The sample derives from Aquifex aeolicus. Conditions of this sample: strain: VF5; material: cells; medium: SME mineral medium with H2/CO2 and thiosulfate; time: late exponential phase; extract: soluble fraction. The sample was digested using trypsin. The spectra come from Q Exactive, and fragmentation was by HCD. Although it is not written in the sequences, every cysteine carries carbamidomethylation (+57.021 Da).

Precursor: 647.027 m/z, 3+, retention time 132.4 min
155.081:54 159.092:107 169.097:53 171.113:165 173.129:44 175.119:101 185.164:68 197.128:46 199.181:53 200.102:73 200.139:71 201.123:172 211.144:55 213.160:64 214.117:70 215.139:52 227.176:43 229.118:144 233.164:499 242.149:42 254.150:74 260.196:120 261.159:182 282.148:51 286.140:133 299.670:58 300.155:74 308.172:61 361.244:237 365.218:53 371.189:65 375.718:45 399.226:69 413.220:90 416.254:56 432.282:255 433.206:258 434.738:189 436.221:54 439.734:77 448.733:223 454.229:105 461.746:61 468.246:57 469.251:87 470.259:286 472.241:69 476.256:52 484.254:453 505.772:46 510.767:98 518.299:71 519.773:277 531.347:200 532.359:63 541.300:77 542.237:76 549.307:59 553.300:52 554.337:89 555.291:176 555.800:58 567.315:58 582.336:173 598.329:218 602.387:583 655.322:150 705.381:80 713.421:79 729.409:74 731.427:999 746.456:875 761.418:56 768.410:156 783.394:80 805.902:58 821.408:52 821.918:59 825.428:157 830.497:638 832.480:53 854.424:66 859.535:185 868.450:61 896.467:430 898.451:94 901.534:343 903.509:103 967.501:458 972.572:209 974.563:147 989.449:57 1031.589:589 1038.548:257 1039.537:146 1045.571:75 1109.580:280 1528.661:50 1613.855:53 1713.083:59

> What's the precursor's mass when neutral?
It comes to 1938.059 Da, via (m/z − 1.00728) × 3.

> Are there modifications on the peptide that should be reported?
Yes. Reportable: oxidation on M2.

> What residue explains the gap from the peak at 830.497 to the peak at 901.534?
Gap 71.037: alanine (A), residue mass 71.037.

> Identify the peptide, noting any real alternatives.
SM[Oxidation]IGHLLGAAAAVEAVATIK
ID confidence: good, 95%
Next best: n/a

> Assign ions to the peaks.
internal-IG (171.11); internal-TI-H2O (197.13); internal-LL-CO (199.18); internal-GAA (200.10); internal-VE-CO (201.12); internal-AAA (214.12); internal-TI (215.14); internal-LL (227.18); internal-VE (229.12); internal-LGA (242.15); y2 (260.20); internal-AVE (300.16); internal-IGH (308.17); y3 (361.24); internal-AAVE (371.19); internal-VEAV (399.23); b8++ (413.22); y4 (432.28); b9-H2O++ (439.73); b9++ (448.73); b10++ (484.25); b11-H2O++ (510.77); b11++ (519.77); y5 (531.35); b5 (542.24); b12++ (555.29); y6 (602.39); b6 (655.32); y7-H2O (713.42); y7 (731.43); b7 (768.41); b8 (825.43); y8 (830.50); b9 (896.47); y9 (901.53); b10-CH4SO (903.51); b10 (967.50); y10 (972.57); b11 (1038.55); b12-CH4SO (1045.57); b12 (1109.58)
Further peaks fit a co-eluting peptide: FLGDIPYIVVR/2 at m/z 646.38, with y1 (175.12); b2 (261.16); b4 (433.21); y6 (746.46); y7 (859.54); y8 (974.56); y9 (1031.59)